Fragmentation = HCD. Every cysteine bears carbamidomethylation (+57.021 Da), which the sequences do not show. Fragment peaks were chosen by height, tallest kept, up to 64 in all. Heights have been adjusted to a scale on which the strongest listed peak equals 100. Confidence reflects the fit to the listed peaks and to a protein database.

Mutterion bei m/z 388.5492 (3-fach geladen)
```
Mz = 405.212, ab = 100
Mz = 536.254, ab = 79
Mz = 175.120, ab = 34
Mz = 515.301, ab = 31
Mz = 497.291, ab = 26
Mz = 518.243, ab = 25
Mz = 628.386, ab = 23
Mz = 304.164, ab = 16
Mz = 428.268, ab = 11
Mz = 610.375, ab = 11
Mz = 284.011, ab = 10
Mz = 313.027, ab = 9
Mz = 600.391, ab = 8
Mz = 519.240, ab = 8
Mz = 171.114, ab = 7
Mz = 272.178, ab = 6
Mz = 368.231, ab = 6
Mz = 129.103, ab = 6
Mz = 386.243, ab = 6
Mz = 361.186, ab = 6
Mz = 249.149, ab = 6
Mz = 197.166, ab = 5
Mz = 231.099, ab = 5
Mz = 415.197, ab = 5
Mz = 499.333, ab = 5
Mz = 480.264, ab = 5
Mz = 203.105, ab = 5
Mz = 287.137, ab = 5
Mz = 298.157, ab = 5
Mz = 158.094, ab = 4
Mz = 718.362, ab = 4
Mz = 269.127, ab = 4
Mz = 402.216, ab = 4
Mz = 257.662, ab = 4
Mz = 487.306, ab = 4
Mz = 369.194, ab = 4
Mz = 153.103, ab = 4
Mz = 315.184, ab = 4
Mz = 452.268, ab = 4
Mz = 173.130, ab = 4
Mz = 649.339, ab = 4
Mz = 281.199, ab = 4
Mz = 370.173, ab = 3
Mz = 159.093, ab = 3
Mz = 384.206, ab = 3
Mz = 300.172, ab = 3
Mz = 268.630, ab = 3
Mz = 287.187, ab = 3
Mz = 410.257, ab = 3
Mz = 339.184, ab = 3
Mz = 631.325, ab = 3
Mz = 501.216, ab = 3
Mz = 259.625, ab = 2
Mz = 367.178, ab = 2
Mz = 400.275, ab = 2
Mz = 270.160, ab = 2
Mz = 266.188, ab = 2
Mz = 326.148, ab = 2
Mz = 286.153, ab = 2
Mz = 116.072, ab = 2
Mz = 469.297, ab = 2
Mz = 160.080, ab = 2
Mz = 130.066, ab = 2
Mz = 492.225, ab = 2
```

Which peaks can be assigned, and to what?
y(1) 175.120 | y(2) 304.164 | y(3) 405.212 | y(4) 536.254 | y(4) 2+ 268.630 | y(5) 649.339 | b(2) 315.184 | b(2) 2+ 158.094 | b(3) 428.268 | b(4) 515.301 | b(5) 628.386 | y(2)-H2O 286.153 | y(2)-NH3 287.137 | y(4)-H2O 518.243 | y(4)-H2O 2+ 259.625 | y(5)-H2O 631.325 | y(6)-H2O 718.362 | b(2)-NH3 298.157 | b(3)-H2O 410.257 | b(4)-H2O 497.291 | b(4)-H2O 2+ 249.149 | b(5)-H2O 610.375 | a(2) 287.187 | a(3) 400.275 | a(4) 487.306 | a(5) 600.391 | TE-CO internal 203.105 | TE internal 231.099 | WI-CO internal 272.178 | WI internal 300.172 | imm(W) 159.093

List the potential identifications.
KWISIMTER
How sure: very strong, 99%
Close rivals: none close

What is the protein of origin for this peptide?
Annexin A2 (ANXA2, P07355), residues 212 to 220 (shared; other genes: 1).